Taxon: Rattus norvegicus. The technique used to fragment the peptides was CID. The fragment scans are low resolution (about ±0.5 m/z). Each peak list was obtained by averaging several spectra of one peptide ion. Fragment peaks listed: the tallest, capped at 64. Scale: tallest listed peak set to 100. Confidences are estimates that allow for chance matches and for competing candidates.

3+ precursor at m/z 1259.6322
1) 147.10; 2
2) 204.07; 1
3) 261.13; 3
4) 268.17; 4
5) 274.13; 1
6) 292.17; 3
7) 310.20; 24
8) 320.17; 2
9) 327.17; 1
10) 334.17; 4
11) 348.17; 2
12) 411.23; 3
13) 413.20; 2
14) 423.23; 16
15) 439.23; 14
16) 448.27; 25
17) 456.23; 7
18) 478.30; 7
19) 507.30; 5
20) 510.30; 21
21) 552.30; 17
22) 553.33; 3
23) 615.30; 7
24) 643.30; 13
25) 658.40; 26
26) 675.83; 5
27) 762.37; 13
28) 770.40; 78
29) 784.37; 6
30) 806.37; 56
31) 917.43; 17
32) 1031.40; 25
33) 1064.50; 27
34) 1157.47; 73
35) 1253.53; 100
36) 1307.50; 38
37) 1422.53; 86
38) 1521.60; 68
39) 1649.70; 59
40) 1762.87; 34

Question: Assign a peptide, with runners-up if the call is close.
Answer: FWTAHYPPGPVPLPGLGNLLQVDFENM[Oxidation]PYSLYK
Reliability: 99%
Alternative assignments: n/a

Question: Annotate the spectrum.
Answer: 147.10 = y1, 292.17 = y2-H2O, 310.20 = y2, 334.17 = b2, 423.23 = y3, 478.30 = a4, 507.30 = y8-H2O^2, 510.30 = y4, 615.30 = a5, 643.30 = b5, 675.83 = b12^2, 770.40 = y6, 806.37 = b6, 917.43 = y7, 1031.40 = y8, 1064.50 = b20^2, 1157.47 = y20^2, 1307.50 = y10, 1422.53 = y11, 1521.60 = y12, 1649.70 = y13, 1762.87 = y14

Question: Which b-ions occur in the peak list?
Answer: b2, b5, b6, b12 and b20.

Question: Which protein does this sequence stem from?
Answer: Cytochrome P450 2D26 (Cyp2d26, P10634), residues 31 to 63.

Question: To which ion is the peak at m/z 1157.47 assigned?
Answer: m/z 1157.47 is assigned as y20^2, that is, the last 20 residues (PGLGNLLQVDFENMPYSLYK), charge 2+.

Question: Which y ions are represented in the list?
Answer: y1, y2, y3, y4, y6, y7, y8, y10, y11, y12, y13, y14 and y20.